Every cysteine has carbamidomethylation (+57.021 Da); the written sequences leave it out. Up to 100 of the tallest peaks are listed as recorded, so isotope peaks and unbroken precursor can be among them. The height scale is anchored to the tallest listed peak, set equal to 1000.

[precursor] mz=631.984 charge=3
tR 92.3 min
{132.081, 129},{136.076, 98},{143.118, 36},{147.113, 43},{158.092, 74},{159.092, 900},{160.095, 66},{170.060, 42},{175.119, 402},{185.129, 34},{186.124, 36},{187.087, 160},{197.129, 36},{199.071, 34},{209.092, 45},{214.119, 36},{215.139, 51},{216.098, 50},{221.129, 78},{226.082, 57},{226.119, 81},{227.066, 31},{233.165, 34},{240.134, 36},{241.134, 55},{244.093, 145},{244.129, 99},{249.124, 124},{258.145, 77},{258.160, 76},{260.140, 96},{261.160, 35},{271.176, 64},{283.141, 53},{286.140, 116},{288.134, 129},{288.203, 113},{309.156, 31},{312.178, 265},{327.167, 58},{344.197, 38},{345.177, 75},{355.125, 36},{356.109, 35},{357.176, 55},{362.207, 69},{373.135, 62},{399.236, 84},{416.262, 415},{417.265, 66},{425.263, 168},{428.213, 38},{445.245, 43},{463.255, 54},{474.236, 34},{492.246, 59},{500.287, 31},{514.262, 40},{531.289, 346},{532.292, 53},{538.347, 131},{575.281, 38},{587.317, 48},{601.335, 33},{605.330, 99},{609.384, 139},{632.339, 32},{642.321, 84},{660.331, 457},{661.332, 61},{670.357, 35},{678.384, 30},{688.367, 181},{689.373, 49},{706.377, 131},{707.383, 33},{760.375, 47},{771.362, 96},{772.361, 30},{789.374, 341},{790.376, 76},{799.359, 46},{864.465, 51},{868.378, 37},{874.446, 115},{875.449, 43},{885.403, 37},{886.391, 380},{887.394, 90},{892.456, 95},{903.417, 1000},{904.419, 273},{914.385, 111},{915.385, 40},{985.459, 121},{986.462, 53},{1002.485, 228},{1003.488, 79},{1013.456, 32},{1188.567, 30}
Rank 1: EKSFLTWVNEEDQLR 99%
Modified residues: none; Elemental formula: C84H128N22O28; Calculated monoisotopic mass: 1892.9268 Da; Share of listed intensity explained: 75%; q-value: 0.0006; Precursor neutral mass: 1892.930 Da; Residues whose order the peaks leave open: E1-K2
Peaks accounted for:
903.417,y7
159.092,imm W
660.331,y5
416.262,y3
175.119,y1
886.391,y7-NH3
531.289,y4
789.374,y6
904.419,y7 13C
1002.485,y8
688.367,b6-H2O
244.093,internal NE
706.377,b6
288.134,internal TW
985.459,y8-NH3
874.446,b7-H2O
288.203,y2
605.330,b5
771.362,y6-H2O
260.140,internal TW-CO
892.456,b7
887.394,y7-NH3 13C
399.236,y3-NH3
642.321,y5-H2O
1003.488,y8 13C
258.145,b2
790.376,y6 13C
345.177,b3
158.092,y1-NH3
362.207,internal FLT
160.095,imm W 13C
417.265,y3 13C
271.176,y2-NH3
373.135,internal NEE
661.332,y5 13C
492.246,b4
327.167,b3-H2O
226.082,internal NE-H2O
357.176,internal DQL
532.292,y4 13C
986.462,y8-NH3 13C
864.465,a7
215.139,internal LT
216.098,internal NE-CO
689.373,b6-H2O 13C
587.317,b5-H2O
875.449,b7-H2O 13C
514.262,y4-NH3
344.197,internal FLT-H2O
885.403,y7-H2O
214.119,internal VN
355.125,internal NEE-H2O
186.124,internal VN-CO
240.134,b2-H2O
197.129,internal LT-H2O
261.160,internal FL
474.236,b4-H2O
233.165,internal FL-CO
707.383,b6 13C
500.287,internal LTWV
678.384,a6
1188.567,y9
772.361,y6-H2O 13C

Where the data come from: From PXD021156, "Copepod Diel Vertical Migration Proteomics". The sample: organism: Pleuromamma xiphias; material: whole body (single copepod); setting: open ocean, subtropical Atlantic, plankton tow. Digested with trypsin. Instrument: Q Exactive, HCD.